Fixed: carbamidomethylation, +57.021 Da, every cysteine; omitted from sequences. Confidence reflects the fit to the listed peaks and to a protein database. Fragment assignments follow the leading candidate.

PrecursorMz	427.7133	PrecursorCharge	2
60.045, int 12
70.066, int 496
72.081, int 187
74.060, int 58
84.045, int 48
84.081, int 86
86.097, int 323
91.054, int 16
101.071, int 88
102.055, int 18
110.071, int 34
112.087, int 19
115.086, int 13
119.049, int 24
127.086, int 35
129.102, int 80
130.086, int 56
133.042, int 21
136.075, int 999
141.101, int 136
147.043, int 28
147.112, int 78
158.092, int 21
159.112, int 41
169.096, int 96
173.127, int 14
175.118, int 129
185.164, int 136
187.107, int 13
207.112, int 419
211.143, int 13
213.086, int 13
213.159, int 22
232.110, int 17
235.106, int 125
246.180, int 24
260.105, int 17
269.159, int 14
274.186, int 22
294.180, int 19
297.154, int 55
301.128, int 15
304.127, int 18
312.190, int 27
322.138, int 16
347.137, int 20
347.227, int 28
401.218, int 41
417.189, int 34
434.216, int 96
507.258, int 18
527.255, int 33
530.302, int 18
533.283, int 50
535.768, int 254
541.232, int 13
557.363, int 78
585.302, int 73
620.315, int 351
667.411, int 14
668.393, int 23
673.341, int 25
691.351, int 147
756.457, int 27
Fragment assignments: 60.045 = S immonium | 72.081 = V immonium | 112.087 = R-NH3 immonium | 133.042 = C(cam) immonium | 136.075 = Y immonium | 158.092 = y1-NH3 | 159.112 = internal SV-CO | 169.096 = internal SV-H2O | 175.118 = y1 | 187.107 = internal SV | 207.112 = a2 | 232.110 = internal VC-CO | 235.106 = b2 | 260.105 = internal VC | 274.186 = y2 | 304.127 = b3-H2O | 322.138 = b3 | 347.137 = internal SVC | 417.189 = y3-NH3 | 434.216 = y3 | 533.283 = y4 | 620.315 = y5 | 673.341 = y6-H2O | 691.351 = y6
Rank 1: YASVCVR (prob. 0.99)
Modifications: only the fixed ones
Molecular formula: C36H59N11O11S
Calculated mass: 853.4116 Da
Mass error: +0.5 ppm
Precursor neutral mass: 853.412 Da

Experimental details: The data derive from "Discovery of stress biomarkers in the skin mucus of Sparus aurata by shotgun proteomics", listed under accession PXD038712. organism=Sparus aurata. Recorded for this sample: material: skin mucus; treatment: hypoxia. Proteolytic enzyme: trypsin. The mass spectrometer used for acquisition was Q Exactive.